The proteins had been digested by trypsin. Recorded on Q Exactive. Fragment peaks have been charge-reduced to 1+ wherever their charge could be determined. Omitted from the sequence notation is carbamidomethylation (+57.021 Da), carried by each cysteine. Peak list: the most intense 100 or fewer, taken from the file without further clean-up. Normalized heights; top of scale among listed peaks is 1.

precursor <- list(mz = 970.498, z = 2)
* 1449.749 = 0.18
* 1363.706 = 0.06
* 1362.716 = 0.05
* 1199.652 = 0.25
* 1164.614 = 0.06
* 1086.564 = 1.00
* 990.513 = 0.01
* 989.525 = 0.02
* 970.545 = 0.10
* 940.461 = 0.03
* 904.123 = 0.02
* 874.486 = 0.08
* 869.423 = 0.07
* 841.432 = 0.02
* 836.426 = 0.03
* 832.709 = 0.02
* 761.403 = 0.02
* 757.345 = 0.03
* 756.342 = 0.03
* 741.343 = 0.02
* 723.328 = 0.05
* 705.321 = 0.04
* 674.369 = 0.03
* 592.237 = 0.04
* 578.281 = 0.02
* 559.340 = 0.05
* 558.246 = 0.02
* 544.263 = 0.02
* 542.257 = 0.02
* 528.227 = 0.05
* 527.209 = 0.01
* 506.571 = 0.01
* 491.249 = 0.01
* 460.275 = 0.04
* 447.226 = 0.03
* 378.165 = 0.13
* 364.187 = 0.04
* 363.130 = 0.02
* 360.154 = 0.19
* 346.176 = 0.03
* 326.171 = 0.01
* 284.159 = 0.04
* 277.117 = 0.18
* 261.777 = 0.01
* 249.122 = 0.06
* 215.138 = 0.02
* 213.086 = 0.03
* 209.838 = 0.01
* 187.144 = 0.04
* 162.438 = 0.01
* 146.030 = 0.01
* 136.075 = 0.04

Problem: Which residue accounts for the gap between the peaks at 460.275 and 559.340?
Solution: The difference is 99.065, which corresponds to valine (V), residue mass 99.068.

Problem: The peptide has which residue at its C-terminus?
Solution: That is lysine (K).

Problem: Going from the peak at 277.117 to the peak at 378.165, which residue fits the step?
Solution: The spacing of 101.048 matches threonine (T), whose residue mass is 101.048.

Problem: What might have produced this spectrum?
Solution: {"FETLSYLPDLSDVELAK": "almost certain"}

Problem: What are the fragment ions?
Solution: imm Y 136.075, int TL-CO 187.144, int PD 213.086, int TL 215.138, a2 249.122, b2 277.117, int LPD 326.171, int LSY-H2O 346.176, b3-H2O 360.154, int LSY 364.187, b3 378.165, y4 460.275, b4 491.249, int PDLSD 528.227, y5 559.340, b5 578.281, y6 674.369, b6-H2O 723.328, b6 741.343, y7 761.403, y8 874.486, y10 1086.564, y11 1199.652, y12 1362.716, y13 1449.749

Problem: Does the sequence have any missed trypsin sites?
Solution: Count: 0.

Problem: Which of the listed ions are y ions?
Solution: y4, y5, y6, y7, y8, y10, y11, y12 and y13.